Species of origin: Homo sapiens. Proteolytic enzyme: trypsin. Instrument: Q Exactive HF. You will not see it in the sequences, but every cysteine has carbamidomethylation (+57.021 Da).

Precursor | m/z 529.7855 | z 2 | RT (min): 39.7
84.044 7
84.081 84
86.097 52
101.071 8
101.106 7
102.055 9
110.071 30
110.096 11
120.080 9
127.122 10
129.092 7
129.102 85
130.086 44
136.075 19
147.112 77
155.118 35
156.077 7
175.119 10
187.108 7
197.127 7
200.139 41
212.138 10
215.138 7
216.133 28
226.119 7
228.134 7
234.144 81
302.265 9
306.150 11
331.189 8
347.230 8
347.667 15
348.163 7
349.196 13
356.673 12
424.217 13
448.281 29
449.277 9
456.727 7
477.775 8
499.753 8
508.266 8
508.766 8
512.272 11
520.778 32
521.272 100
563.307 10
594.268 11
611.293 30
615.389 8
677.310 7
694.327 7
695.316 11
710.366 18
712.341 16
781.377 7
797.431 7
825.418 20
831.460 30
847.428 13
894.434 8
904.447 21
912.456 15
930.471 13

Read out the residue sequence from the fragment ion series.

Given a precursor m/z of 529.7855 and a charge of 2+, the neutral mass equals 1057.556 Da.

Beginning at water plus a proton (19.018), read the y ions from the C-terminus:
y1 147.112: +128.094 = K
y2 234.144: +87.032 = S
y3 347.230: +113.086 = L/I
y4 448.281: +101.051 = T
y5 563.307: +115.026 = D
y6 710.366: +147.059 = F
y7 847.428: +137.062 = H
y8 904.447: +57.019 = G
Going from the last y ion to the whole peptide (MH+): 154.12 = K with the terminal +26.02

The b series goes from the N-terminus, and its starting value is a proton (1.007):
b1 155.118: +154.111 = K with the terminal +26.02
b2 212.138: +57.020 = G
b3 349.196: +137.058 = H
b5 611.293: +262.097 = maybe D + F, or M + M; order not shown
b6 712.341: +101.048 = T
b7 825.418: +113.077 = L/I
b8 912.456: +87.038 = S
Step from the last b ion to MH+ less water: 128.10 = K

Spectrum assigned to [Delta:H(2)C(2)]-KGHFDTLSK (calc. 1057.556 Da). Telling L from I takes more than these masses.

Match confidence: 0.90
Interpreted peaks: [(84.08, "imm. K-NH3"), (86.10, "imm. L/I"), (101.11, "imm. K"), (110.07, "imm. H"), (120.08, "imm. F"), (127.12, "a_1+"), (129.10, "y_1-H2O+"), (130.09, "y_1-NH3+"), (147.11, "y_1+"), (155.12, "b_1+"), (197.13, "TL-H2O internal"), (212.14, "b_2+"), (215.14, "TL internal"), (216.13, "y_2-H2O+"), (234.14, "y_2+"), (306.15, "b_5++"), (331.19, "b_3-H2O+"), (347.23, "y_3+"), (347.67, "b_6-H2O++"), (348.16, "b_6-NH3++"), (349.20, "b_3+"), (356.67, "b_6++"), (424.22, "y_7++"), (448.28, "y_4+"), (456.73, "b_8++"), (520.78, "prec-H2O++"), (521.27, "prec-NH3++"), (563.31, "y_5+"), (594.27, "b_5-NH3+"), (611.29, "b_5+"), (694.33, "b_6-H2O+"), (695.32, "b_6-NH3+"), (710.37, "y_6+"), (712.34, "b_6+"), (797.43, "a_7+"), (825.42, "b_7+"), (847.43, "y_7+"), (894.43, "b_8-H2O+"), (904.45, "y_8+"), (912.46, "b_8+")]